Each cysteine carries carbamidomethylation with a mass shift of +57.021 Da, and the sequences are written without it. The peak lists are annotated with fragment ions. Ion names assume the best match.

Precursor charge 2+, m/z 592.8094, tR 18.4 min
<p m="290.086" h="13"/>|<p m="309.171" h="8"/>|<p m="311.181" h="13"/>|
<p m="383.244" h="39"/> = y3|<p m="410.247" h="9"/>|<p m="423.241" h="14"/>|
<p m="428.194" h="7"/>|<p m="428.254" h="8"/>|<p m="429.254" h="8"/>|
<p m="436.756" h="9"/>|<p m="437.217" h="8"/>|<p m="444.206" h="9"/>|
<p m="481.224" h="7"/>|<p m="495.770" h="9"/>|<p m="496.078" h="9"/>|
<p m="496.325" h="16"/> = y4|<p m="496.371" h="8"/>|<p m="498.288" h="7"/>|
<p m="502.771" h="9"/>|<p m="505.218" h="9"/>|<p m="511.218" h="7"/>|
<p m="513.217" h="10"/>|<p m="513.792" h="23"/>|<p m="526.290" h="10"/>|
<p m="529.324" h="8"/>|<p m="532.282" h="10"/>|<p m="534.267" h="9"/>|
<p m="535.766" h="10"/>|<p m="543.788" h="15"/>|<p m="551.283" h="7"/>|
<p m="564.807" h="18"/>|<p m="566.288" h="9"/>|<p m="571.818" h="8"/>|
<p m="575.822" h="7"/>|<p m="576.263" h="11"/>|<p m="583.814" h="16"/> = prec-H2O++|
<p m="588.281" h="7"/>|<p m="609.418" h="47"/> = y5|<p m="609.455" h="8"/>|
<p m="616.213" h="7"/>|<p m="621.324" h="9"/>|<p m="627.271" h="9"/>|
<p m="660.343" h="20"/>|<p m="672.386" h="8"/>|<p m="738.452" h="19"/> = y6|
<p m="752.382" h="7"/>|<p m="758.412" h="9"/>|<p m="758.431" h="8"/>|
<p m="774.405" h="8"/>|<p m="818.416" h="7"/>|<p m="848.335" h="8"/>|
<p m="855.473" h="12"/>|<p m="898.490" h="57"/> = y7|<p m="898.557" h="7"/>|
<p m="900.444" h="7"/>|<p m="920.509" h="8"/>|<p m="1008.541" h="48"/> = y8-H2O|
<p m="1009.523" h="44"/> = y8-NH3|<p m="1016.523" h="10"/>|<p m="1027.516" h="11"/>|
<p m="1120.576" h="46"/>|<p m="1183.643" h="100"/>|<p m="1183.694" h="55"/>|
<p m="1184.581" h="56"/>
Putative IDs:
1. GTQCELIVHK (firm, 99%)
Modified residues: only the fixed ones
Molecular formula: C50H85N15O16S
Cleavages seen: 5 of 9
Neutral mass: 1183.604 Da
Stretches of unproven order: G1-Q3, V8-K10

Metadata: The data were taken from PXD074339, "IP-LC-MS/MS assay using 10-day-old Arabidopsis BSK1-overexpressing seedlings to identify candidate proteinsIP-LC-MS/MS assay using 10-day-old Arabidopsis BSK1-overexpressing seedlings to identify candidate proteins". Material from Arabidopsis thaliana was analysed. Conditions of this sample: material: seedlings; time: 10 days; extract: anti-GFP immunoprecipitation. The protease used was trypsin. For these measurements the instrument was timsTOF Pro and fragmentation was done by CID.